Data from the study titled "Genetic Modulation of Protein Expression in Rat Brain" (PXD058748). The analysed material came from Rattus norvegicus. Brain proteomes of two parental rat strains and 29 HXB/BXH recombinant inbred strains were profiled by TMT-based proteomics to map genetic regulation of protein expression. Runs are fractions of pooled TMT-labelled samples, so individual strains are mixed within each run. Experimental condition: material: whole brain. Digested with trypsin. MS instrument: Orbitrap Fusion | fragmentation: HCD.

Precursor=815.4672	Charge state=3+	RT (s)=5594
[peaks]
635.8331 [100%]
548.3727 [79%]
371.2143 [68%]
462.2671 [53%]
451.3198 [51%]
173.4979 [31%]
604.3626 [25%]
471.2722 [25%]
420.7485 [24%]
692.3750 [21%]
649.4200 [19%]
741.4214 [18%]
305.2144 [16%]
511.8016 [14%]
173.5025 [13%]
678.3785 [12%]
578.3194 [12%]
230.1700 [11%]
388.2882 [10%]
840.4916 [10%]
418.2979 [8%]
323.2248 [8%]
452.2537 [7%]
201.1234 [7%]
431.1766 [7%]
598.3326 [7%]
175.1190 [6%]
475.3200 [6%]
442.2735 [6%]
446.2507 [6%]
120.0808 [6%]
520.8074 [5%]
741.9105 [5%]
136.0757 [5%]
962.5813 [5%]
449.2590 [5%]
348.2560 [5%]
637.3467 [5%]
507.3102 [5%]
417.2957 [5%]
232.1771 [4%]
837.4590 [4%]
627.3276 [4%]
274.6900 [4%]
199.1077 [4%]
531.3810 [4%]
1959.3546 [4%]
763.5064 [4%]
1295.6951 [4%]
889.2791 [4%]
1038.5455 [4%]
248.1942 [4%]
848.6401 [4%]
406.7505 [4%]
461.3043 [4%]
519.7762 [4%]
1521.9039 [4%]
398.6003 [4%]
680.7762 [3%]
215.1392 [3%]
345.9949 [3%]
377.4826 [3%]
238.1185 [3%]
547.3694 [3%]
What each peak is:
int TP: 199.1077
int VT: 201.1234
int IT: 215.1392
y2(2+): 274.6900
tag ion: 305.2144
b4(2+): 371.2143
b5(2+): 420.7485
int TVDD: 431.1766
y1: 451.3198
b6-H2O(2+): 462.2671
b6(2+): 471.2722
b2: 475.3200
b7-H2O(2+): 511.8016
b7(2+): 520.8074
y2: 548.3727
b8(2+): 578.3194
b3: 604.3626
b9(2+): 635.8331
y3: 649.4200
b10(2+): 692.3750
b4: 741.4214
b11(2+): 741.9105
b5: 840.4916
y6: 962.5813
Top candidate: [+304.2071]-GLEHVTVDDLVAEITPK[+304.2071]
Confidence in the match: confident
Not ruled out: none found
Mods: a TMTpro tag on the N-terminus and a TMTpro tag on K17 | Formula: C97[13C]14H184N22[15N]4O34 | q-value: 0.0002 | From protein: Transcription and mRNA export factor ENY2 (Eny2, A6HRB2) | Protein positions: 66-82 | Protein's organism: Rattus norvegicus | Precursor neutral mass: 2443.380 Da | Stretches of unproven order: G1-L2, A12-I14